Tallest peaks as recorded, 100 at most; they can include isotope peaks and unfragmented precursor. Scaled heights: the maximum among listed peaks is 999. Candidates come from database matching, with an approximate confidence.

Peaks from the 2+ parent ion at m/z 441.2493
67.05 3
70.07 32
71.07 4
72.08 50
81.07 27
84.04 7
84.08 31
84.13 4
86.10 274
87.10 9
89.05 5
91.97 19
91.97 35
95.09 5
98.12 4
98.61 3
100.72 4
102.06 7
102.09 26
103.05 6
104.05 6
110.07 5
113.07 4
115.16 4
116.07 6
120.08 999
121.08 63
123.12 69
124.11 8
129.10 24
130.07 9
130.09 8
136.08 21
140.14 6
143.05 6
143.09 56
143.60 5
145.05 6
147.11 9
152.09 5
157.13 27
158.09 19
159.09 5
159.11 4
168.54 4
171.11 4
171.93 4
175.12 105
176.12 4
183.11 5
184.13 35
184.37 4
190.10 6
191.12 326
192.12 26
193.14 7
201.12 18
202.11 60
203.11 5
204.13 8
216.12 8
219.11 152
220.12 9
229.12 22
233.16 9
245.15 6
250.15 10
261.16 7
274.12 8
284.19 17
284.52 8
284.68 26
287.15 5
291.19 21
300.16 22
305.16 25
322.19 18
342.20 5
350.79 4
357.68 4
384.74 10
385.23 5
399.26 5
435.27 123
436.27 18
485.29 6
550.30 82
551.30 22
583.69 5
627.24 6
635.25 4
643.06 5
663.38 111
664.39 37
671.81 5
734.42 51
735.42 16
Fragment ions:
86.10 → imm(L/I)
87.10 → imm(L/I) iso1
120.08 → imm(F)
121.08 → imm(F) iso1
158.09 → y1-NH3
175.12 → y1
176.12 → y1 iso1
191.12 → a2
192.12 → a2 iso1
201.12 → int(LD-CO)
219.11 → b2
220.12 → b2 iso1
229.12 → int(LD)
233.16 → int(LF-CO)
261.16 → int(LF)
300.16 → int(ALD)
305.16 → y2-NH3
322.19 → y2
342.20 → int(LDL)
435.27 → y3
436.27 → y3 iso1
550.30 → y4
551.30 → y4 iso1
663.38 → y5
664.39 → y5 iso1
734.42 → y6
735.42 → y6 iso1
Suggested sequence: FALDLFR
Estimated probability: 95%
Other contenders: none in contention
Modifications: none
Calculated mass: 880.4807 Da
Precursor error: +3.8 ppm
Matched intensity: 75%
Cleavages seen: 6 of 6
Order not fixed by the main ion series: none

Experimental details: Protein digestion was performed with trypsin. Mass spectrometer: Q Exactive. Fragmentation method: HCD.